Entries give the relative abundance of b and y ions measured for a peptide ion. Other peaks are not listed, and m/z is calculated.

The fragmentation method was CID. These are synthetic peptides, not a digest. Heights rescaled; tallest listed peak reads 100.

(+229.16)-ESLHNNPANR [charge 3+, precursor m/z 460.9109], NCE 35
175.119 Th / 8.0 = y1
229.130 Th / 14.0 = y4++
289.162 Th / 8.0 = y2
343.172 Th / 9.0 = y6++
348.698 Th / 82.0 = b4++
359.213 Th / 1.0 = b1
360.199 Th / 10.0 = y3
405.719 Th / 100.0 = b5++
411.702 Th / 35.0 = y7++
446.245 Th / 38.0 = b2
457.252 Th / 72.0 = y4
511.267 Th / 1.0 = b7++
546.785 Th / 7.0 = b8++
559.329 Th / 22.0 = b3
571.295 Th / 58.0 = y5
603.807 Th / 13.0 = b9++
685.338 Th / 52.0 = y6
696.388 Th / 27.0 = b4
810.431 Th / 3.0 = b5
822.397 Th / 1.0 = y7
924.474 Th / 3.0 = b6
935.481 Th / 1.0 = y8

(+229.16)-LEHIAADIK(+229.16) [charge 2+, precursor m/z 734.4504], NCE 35
343.254 Th / 11.0 = b1
376.276 Th / 19.0 = y1
472.297 Th / 32.0 = b2
489.360 Th / 100.0 = y2
490.274 Th / 20.0 = b7++
498.806 Th / 2.0 = y7++
563.327 Th / 1.0 = y8++
604.387 Th / 14.0 = y3
609.356 Th / 37.0 = b3
675.424 Th / 17.0 = y4
722.440 Th / 30.0 = b4
746.461 Th / 41.0 = y5
793.477 Th / 17.0 = b5
859.545 Th / 22.0 = y6
864.514 Th / 10.0 = b6
979.541 Th / 76.0 = b7
996.604 Th / 29.0 = y7
1092.625 Th / 10.0 = b8
1125.646 Th / 12.0 = y8

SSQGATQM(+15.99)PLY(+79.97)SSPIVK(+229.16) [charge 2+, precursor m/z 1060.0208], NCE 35
360.151 Th / 1.0 = b4
376.276 Th / 28.0 = y1
431.188 Th / 1.0 = b5
475.344 Th / 8.0 = y2
532.236 Th / 1.0 = b6
588.428 Th / 4.0 = y3
608.333 Th / 2.0 = y8++
656.859 Th / 2.0 = y9++
660.295 Th / 3.0 = b7
685.481 Th / 27.0 = y4
730.377 Th / 8.0 = y10++
772.513 Th / 20.0 = y5
794.406 Th / 4.0 = y11++
807.330 Th / 17.0 = b8
844.930 Th / 12.0 = y12++
859.545 Th / 36.0 = y6
880.449 Th / 5.0 = y13++
904.383 Th / 7.0 = b9
908.960 Th / 9.0 = y14++
972.989 Th / 8.0 = y15++
1016.505 Th / 15.0 = y16++
1017.467 Th / 15.0 = b10
1102.575 Th / 13.0 = y7
1215.659 Th / 6.0 = y8
1260.497 Th / 8.0 = b11
1312.712 Th / 100.0 = y9
1347.529 Th / 4.0 = b12
1434.561 Th / 6.0 = b13
1459.747 Th / 19.0 = y10
1644.698 Th / 3.0 = b15
1688.853 Th / 2.0 = y12
1743.766 Th / 8.0 = b16
1759.890 Th / 2.0 = y13
1944.970 Th / 3.0 = y15

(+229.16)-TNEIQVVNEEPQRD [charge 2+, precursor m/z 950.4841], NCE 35
290.146 Th / 1.0 = y2
331.218 Th / 5.0 = b1
418.204 Th / 1.0 = y3
445.261 Th / 9.0 = b2
493.731 Th / 1.0 = y8++
515.257 Th / 73.0 = y4
574.303 Th / 58.0 = b3
644.300 Th / 35.0 = y5
687.387 Th / 30.0 = b4
773.342 Th / 10.0 = y6
815.446 Th / 56.0 = b5
883.965 Th / 100.0 = b13++
887.385 Th / 41.0 = y7
914.514 Th / 55.0 = b6
986.454 Th / 35.0 = y8
1013.583 Th / 49.0 = b7
1085.522 Th / 27.0 = y9
1127.626 Th / 19.0 = b8
1213.581 Th / 31.0 = y10
1256.668 Th / 44.0 = b9
1326.665 Th / 33.0 = y11
1385.711 Th / 67.0 = b10
1455.707 Th / 8.0 = y12
1569.750 Th / 14.0 = y13
1610.822 Th / 2.0 = b12

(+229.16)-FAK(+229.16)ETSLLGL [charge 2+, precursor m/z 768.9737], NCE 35
377.239 Th / 2.0 = b1
448.276 Th / 1.0 = b2
518.316 Th / 4.0 = b5++
561.832 Th / 21.0 = b6++
603.371 Th / 1.0 = y6
618.374 Th / 78.0 = b7++
674.916 Th / 100.0 = b8++
703.426 Th / 56.0 = b9++
805.534 Th / 1.0 = b3
934.576 Th / 2.0 = b4
1035.624 Th / 1.0 = b5
1089.672 Th / 2.0 = y8
1122.656 Th / 1.0 = b6
1160.709 Th / 3.0 = y9
1235.740 Th / 2.0 = b7

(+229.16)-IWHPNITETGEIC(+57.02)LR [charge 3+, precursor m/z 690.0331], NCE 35
288.203 Th / 2.0 = y2
333.700 Th / 4.0 = b3++
343.254 Th / 6.0 = b1
345.684 Th / 1.0 = y5++
382.226 Th / 1.0 = b4++
439.248 Th / 47.0 = b5++
448.234 Th / 11.0 = y3
489.240 Th / 4.0 = y8++
495.790 Th / 28.0 = b6++
529.334 Th / 12.0 = b2
539.763 Th / 2.0 = y9++
546.314 Th / 15.0 = b7++
561.318 Th / 17.0 = y4
610.835 Th / 26.0 = b8++
653.327 Th / 11.0 = y11++
661.359 Th / 17.0 = b9++
666.393 Th / 100.0 = b3
701.853 Th / 19.0 = y12++
747.382 Th / 32.0 = y6
754.391 Th / 15.0 = b11++
810.933 Th / 9.0 = b12++
848.429 Th / 40.0 = y7
863.422 Th / 3.0 = y14++
877.488 Th / 2.0 = b5
890.948 Th / 6.0 = b13++
947.490 Th / 12.0 = b14++
977.472 Th / 25.0 = y8
990.572 Th / 2.0 = b6
1078.520 Th / 45.0 = y9
1191.604 Th / 11.0 = y10
1220.662 Th / 3.0 = b8
1305.647 Th / 3.0 = y11

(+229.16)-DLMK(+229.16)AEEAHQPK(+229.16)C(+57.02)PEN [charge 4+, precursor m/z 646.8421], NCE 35
345.197 Th / 5.0 = b1
359.156 Th / 6.0 = y3
458.281 Th / 1.0 = b2
473.793 Th / 6.0 = b4++
480.236 Th / 2.0 = y10+++
487.252 Th / 8.0 = y6++
495.271 Th / 21.0 = b9+++
509.312 Th / 4.0 = b5++
519.187 Th / 5.0 = y4
523.251 Th / 2.0 = y11+++
537.957 Th / 100.0 = b10+++
546.930 Th / 1.0 = y12+++
551.282 Th / 5.0 = y7++
570.308 Th / 5.0 = b11+++
573.833 Th / 17.0 = b6++
589.322 Th / 6.0 = b3
619.811 Th / 8.0 = y8++
638.355 Th / 100.0 = b7++
655.330 Th / 5.0 = y9++
666.016 Th / 4.0 = y13+++
673.873 Th / 76.0 = b8++
689.394 Th / 22.0 = b12+++
719.851 Th / 4.0 = y10++
742.403 Th / 42.0 = b9++
742.737 Th / 62.0 = b13+++
747.390 Th / 8.0 = y15+++
775.088 Th / 2.0 = b14+++
784.372 Th / 2.0 = y11++
806.432 Th / 18.0 = b10++
818.103 Th / 3.0 = b15+++
876.445 Th / 2.0 = y5
973.497 Th / 43.0 = y6
1101.556 Th / 2.0 = y7
1275.702 Th / 1.0 = b7
1346.739 Th / 2.0 = b8

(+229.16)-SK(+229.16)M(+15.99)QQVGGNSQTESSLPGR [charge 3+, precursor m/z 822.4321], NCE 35
329.193 Th / 100.0 = y3
539.310 Th / 100.0 = b5++
588.844 Th / 100.0 = b6++
616.341 Th / 100.0 = y6
617.355 Th / 66.7 = b7++
702.887 Th / 33.3 = b9++
745.384 Th / 33.3 = y7
746.403 Th / 33.3 = b10++
758.871 Th / 66.7 = y15++
810.432 Th / 66.7 = b11++
846.432 Th / 66.7 = y8
925.478 Th / 100.0 = b13++
1012.510 Th / 66.7 = b15++
1061.522 Th / 66.7 = y10
1069.052 Th / 66.7 = b16++
1289.608 Th / 100.0 = y13
1290.724 Th / 66.7 = b8

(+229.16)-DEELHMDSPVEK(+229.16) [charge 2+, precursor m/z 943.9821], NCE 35
345.197 Th / 8.0 = b1
376.276 Th / 16.0 = y1
474.240 Th / 11.0 = b2
505.318 Th / 10.0 = y2
586.303 Th / 2.0 = y8++
603.282 Th / 29.0 = b3
604.387 Th / 6.0 = y3
642.845 Th / 1.0 = y9++
701.440 Th / 25.0 = y4
716.366 Th / 29.0 = b4
756.348 Th / 2.0 = b11++
771.887 Th / 3.0 = y11++
788.472 Th / 100.0 = y5
853.425 Th / 28.0 = b5
903.498 Th / 24.0 = y6
984.466 Th / 11.0 = b6
1034.539 Th / 24.0 = y7
1099.493 Th / 86.0 = b7
1171.598 Th / 28.0 = y8
1186.525 Th / 8.0 = b8
1283.578 Th / 1.0 = b9
1284.682 Th / 11.0 = y9
1382.646 Th / 4.0 = b10
1413.724 Th / 5.0 = y10
1511.689 Th / 9.0 = b11
1542.767 Th / 5.0 = y11

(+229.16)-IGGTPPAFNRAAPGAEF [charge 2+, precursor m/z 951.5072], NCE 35
343.254 Th / 13.0 = b1
400.276 Th / 11.0 = b2
457.297 Th / 20.0 = b3
520.240 Th / 24.0 = y5
540.267 Th / 4.0 = y10++
558.345 Th / 52.0 = b4
591.277 Th / 3.0 = y6
620.854 Th / 10.0 = b10++
655.398 Th / 1.0 = b5
656.372 Th / 7.0 = b11++
662.314 Th / 1.0 = y7
672.838 Th / 7.0 = y13++
691.891 Th / 17.0 = b12++
740.417 Th / 4.0 = b13++
751.873 Th / 1.0 = y15++
768.928 Th / 7.0 = b14++
780.384 Th / 1.0 = y16++
804.446 Th / 22.0 = b15++
818.416 Th / 4.0 = y8
823.488 Th / 8.0 = b7
868.968 Th / 75.0 = b16++
932.458 Th / 5.0 = y9
970.556 Th / 6.0 = b8
1079.527 Th / 6.0 = y10
1084.599 Th / 4.0 = b9
1150.564 Th / 5.0 = y11
1240.700 Th / 3.0 = b10
1247.617 Th / 14.0 = y12
1311.737 Th / 5.0 = b11
1344.670 Th / 100.0 = y13
1382.774 Th / 28.0 = b12
1445.717 Th / 5.0 = y14
1502.739 Th / 7.0 = y15
1559.760 Th / 34.0 = y16

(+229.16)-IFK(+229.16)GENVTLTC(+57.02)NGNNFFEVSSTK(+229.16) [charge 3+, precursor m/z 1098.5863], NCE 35
343.254 Th / 5.6 = b1
375.732 Th / 1.9 = y5++
376.276 Th / 20.4 = y1
424.294 Th / 1.9 = b3++
477.323 Th / 13.0 = y2
490.323 Th / 3.7 = b2
513.787 Th / 1.9 = y7++
517.326 Th / 13.0 = b5++
564.355 Th / 22.2 = y3
574.347 Th / 7.4 = b6++
587.321 Th / 1.9 = y8++
623.882 Th / 18.5 = b7++
644.343 Th / 3.7 = y9++
651.387 Th / 74.1 = y4
674.405 Th / 33.3 = b8++
701.364 Th / 3.7 = y10++
729.875 Th / 3.7 = y11++
730.948 Th / 40.7 = b9++
750.456 Th / 50.0 = y5
781.471 Th / 42.6 = b10++
786.896 Th / 3.7 = y12++
847.581 Th / 16.7 = b3
861.487 Th / 27.8 = b11++
866.912 Th / 3.7 = y13++
879.498 Th / 53.7 = y6
904.602 Th / 11.1 = b4
917.436 Th / 9.3 = y14++
918.508 Th / 42.6 = b12++
947.019 Th / 25.9 = b13++
973.978 Th / 7.4 = y15++
1004.040 Th / 40.7 = b14++
1024.501 Th / 16.7 = y16++
1026.567 Th / 79.6 = y7
1033.645 Th / 16.7 = b5
1061.062 Th / 62.9 = b15++
1074.036 Th / 27.8 = y17++
1131.057 Th / 1.9 = y18++
1134.596 Th / 37.0 = b16++
1147.688 Th / 9.3 = b6
1173.635 Th / 46.3 = y8
1195.578 Th / 1.9 = y19++
1208.130 Th / 53.7 = b17++
1224.089 Th / 3.7 = y20++
1246.756 Th / 29.6 = b7
1272.651 Th / 100.0 = b18++
1287.678 Th / 27.8 = y9
1322.186 Th / 55.6 = b19++
1347.804 Th / 22.2 = b8
1365.702 Th / 35.2 = b20++
1401.721 Th / 14.8 = y10
1402.718 Th / 9.3 = y21++
1409.218 Th / 11.1 = b21++
1458.743 Th / 27.8 = y11
1459.742 Th / 29.6 = b22++
1460.888 Th / 37.0 = b9
1476.252 Th / 14.8 = y22++
1561.935 Th / 27.8 = b10
1572.786 Th / 20.4 = y12
1721.966 Th / 1.9 = b11
1732.816 Th / 11.1 = y13
1833.864 Th / 18.5 = y14
1836.009 Th / 9.3 = b12
1893.030 Th / 3.7 = b13
1946.948 Th / 5.6 = y15

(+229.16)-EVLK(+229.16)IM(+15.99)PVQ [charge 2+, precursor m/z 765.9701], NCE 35
343.198 Th / 10.0 = y3
359.213 Th / 6.0 = b1
458.281 Th / 6.0 = b2
464.815 Th / 7.0 = b4++
490.233 Th / 5.0 = y4
521.357 Th / 15.0 = b5++
571.365 Th / 9.0 = b3
586.867 Th / 3.0 = y8++
594.875 Th / 49.0 = b6++
603.317 Th / 2.0 = y5
643.401 Th / 5.0 = b7++
692.936 Th / 100.0 = b8++
928.623 Th / 9.0 = b4
960.575 Th / 5.0 = y6
1041.707 Th / 15.0 = b5
1073.659 Th / 3.0 = y7
1172.727 Th / 3.0 = y8
1188.743 Th / 15.0 = b6